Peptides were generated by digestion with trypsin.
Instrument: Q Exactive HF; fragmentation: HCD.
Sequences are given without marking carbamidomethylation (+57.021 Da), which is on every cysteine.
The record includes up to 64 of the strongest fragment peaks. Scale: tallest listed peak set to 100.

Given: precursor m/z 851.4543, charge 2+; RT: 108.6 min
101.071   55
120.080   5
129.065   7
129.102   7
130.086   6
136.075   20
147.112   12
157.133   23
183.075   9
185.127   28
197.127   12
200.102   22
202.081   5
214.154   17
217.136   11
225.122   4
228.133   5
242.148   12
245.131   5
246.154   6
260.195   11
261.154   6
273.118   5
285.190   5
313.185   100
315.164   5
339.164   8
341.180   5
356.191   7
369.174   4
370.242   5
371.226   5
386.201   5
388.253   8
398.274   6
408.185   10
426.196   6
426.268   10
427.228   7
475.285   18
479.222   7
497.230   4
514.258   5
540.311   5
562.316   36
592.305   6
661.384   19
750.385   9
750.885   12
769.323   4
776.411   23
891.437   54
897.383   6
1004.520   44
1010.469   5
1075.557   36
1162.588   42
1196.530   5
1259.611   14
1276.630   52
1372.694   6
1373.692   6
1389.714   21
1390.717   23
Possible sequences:
#1 IAQLNSAIDDVSSQLK	almost certain
Modifications: none
Theoretical neutral mass: 1700.8945 Da
Precursor error: -0.3 ppm
Cleavages seen: 14 of 15
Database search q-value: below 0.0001
Measured neutral mass: 1700.894 Da
Ion assignments:
313.19: b3
101.07: Q immonium
891.44: y8
1276.63: y12
1004.52: y9
1162.59: y11
562.32: y5
1075.56: y10
185.13: b2
157.13: a2
1390.72: y13 isotope
776.41: y7
200.10: internal AQ
1389.71: y13
661.38: y6
475.29: y4
214.15: internal QL-CO
1259.61: y12-NH3
750.89: y14-H2O^2 isotope
242.15: internal QL
147.11: y1
260.20: y2
426.27: b4
750.39: y14-H2O^2
388.25: y3
129.10: y1-H2O
356.19: internal QLN
427.23: internal AQLN
130.09: y1-NH3
1373.69: y13-NH3 isotope
1372.69: y13-NH3
398.27: a4
540.31: b5
273.12: internal NSA
285.19: a3
228.13: internal LN
202.08: internal NS
386.20: internal LNSA
371.23: y3-NH3
370.24: y3-H2O
315.16: internal LNS